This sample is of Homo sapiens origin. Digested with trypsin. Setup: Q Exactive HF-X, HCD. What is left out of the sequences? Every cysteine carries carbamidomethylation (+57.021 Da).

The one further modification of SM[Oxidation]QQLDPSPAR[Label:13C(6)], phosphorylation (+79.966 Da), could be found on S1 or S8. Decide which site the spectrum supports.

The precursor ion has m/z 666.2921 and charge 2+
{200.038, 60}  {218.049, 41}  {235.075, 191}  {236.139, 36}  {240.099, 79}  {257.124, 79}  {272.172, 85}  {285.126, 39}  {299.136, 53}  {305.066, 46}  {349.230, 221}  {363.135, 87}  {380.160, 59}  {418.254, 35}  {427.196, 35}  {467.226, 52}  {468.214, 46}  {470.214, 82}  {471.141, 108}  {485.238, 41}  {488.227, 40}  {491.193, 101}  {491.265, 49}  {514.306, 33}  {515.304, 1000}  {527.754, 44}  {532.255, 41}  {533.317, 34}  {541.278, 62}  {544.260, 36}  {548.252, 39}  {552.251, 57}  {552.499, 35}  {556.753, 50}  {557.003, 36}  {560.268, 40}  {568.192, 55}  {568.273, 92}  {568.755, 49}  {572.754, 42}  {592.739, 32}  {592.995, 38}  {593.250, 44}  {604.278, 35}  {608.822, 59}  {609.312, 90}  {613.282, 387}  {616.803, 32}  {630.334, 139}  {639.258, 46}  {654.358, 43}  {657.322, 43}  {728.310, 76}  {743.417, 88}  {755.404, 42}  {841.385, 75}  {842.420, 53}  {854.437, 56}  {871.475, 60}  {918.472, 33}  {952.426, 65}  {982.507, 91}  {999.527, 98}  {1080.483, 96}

So it is S8: SM[Oxidation]QQLDPS[Phospho]PAR[Label:13C(6)]. The assignment to S8 agrees with b(2) at 235.075, b(4) at 491.193 and y(5) at 613.282, while the assignment to S1 does not.

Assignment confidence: 0.99
Annotated peaks: 349.230 -> y(3), 613.282 -> y(5), 728.310 -> y(6), 841.385 -> y(7), 235.075 -> b(2), 363.135 -> b(3), 491.193 -> b(4), 604.278 -> b(5), 418.254 -> y(4)-H3PO4, 515.304 -> y(5)-H3PO4, 630.334 -> y(6)-H3PO4, 743.417 -> y(7)-H3PO4, 871.475 -> y(8)-H3PO4, 952.426 -> y(8)-NH3, 999.527 -> y(9)-H3PO4, 1080.483 -> y(9)-NH3, 299.136 -> b(3)-CH4SO, 427.196 -> b(4)-CH4SO, 257.124 -> internal-QQ, 485.238 -> internal-QQLD